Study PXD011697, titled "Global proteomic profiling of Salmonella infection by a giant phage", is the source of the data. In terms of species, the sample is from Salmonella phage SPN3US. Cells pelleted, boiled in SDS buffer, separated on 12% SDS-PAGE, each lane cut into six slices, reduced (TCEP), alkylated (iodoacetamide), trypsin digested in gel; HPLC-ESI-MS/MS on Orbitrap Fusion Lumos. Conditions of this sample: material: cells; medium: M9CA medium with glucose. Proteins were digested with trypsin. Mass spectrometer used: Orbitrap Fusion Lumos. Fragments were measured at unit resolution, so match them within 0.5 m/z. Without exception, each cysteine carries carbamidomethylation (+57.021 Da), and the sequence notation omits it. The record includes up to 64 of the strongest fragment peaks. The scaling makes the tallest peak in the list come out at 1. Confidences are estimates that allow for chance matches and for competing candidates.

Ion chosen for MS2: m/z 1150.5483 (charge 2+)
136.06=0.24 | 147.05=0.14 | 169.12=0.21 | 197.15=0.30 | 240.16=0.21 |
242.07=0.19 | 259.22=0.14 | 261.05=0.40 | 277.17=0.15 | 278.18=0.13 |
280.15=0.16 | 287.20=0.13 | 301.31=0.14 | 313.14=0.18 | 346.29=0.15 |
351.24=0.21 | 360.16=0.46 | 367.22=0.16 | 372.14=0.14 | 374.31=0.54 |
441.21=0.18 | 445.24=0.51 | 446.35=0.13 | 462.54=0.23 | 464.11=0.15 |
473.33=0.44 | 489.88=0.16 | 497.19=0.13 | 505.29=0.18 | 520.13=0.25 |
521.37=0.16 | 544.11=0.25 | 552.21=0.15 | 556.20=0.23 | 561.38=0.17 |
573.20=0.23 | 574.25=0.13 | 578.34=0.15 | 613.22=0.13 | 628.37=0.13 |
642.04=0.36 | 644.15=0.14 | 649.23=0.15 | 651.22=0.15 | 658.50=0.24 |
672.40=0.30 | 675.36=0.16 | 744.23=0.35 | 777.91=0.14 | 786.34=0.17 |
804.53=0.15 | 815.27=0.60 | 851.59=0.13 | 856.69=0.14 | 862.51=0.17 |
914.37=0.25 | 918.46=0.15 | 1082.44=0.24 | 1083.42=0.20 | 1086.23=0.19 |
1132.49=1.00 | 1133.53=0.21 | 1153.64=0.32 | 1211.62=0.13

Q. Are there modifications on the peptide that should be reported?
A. Yes, namely oxidation on M8.

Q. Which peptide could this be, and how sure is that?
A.
1. VPYIAQVM[+15.9949]NDAPAVASTDYMK 0.99

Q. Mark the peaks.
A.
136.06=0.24 immonium Y | 147.05=0.14 y1+ | 169.12=0.21 a2+ | 197.15=0.30 b2+ | 240.16=0.21 unassigned |
242.07=0.19 unassigned | 259.22=0.14 unassigned | 261.05=0.40 y2-NH3+ | 277.17=0.15 unassigned | 278.18=0.13 unassigned |
280.15=0.16 unassigned | 287.20=0.13 unassigned | 301.31=0.14 unassigned | 313.14=0.18 unassigned | 346.29=0.15 unassigned |
351.24=0.21 unassigned | 360.16=0.46 b3+ | 367.22=0.16 unassigned | 372.14=0.14 unassigned | 374.31=0.54 unassigned |
441.21=0.18 y3+ | 445.24=0.51 a4+ | 446.35=0.13 unassigned | 462.54=0.23 unassigned | 464.11=0.15 unassigned |
473.33=0.44 b4+ | 489.88=0.16 unassigned | 497.19=0.13 unassigned | 505.29=0.18 unassigned | 520.13=0.25 unassigned |
521.37=0.16 unassigned | 544.11=0.25 b5+ | 552.21=0.15 unassigned | 556.20=0.23 y4+ | 561.38=0.17 unassigned |
573.20=0.23 unassigned | 574.25=0.13 unassigned | 578.34=0.15 unassigned | 613.22=0.13 unassigned | 628.37=0.13 unassigned |
642.04=0.36 unassigned | 644.15=0.14 unassigned | 649.23=0.15 unassigned | 651.22=0.15 unassigned | 658.50=0.24 unassigned |
672.40=0.30 b6+ | 675.36=0.16 unassigned | 744.23=0.35 y6+ | 777.91=0.14 unassigned | 786.34=0.17 unassigned |
804.53=0.15 unassigned | 815.27=0.60 y7+ | 851.59=0.13 unassigned | 856.69=0.14 unassigned | 862.51=0.17 unassigned |
914.37=0.25 y8+ | 918.46=0.15 b8+ | 1082.44=0.24 y10+ | 1083.42=0.20 y10+ isotope | 1086.23=0.19 unassigned |
1132.49=1.00 unassigned | 1133.53=0.21 unassigned | 1153.64=0.32 y11+ | 1211.62=0.13 unassigned